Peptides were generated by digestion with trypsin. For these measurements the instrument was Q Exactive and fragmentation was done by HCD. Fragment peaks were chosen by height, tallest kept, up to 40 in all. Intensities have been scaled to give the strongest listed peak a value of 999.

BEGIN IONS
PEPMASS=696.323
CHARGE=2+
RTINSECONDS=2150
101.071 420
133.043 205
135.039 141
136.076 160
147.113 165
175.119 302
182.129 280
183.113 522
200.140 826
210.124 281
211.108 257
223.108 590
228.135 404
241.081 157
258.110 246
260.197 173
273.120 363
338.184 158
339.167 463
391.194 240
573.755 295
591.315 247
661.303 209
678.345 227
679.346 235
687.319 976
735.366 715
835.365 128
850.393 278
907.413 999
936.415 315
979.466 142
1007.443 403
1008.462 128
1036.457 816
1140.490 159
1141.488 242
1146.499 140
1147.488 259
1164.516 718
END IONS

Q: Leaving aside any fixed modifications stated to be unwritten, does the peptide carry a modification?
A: Yes. The peptide carries the following: deamidation on N6.

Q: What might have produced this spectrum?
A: QVQEGN[Deamidated]GSSLSER [99%]

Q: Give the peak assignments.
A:
a1 101.07
y1 175.12
a2 200.14
b2-H2O 210.12
b2-NH3 211.11
b2 228.14
QE internal 258.11
b3-H2O 338.18
b3-NH3 339.17
y3 391.19
y11-H2O(2+) 573.76
y5 591.32
y6 678.35
precursor-H2O(2+) 687.32
y7 735.37
y8 850.39
y9 907.41
y10 1036.46
y11-H2O 1146.50
y11-NH3 1147.49
y11 1164.52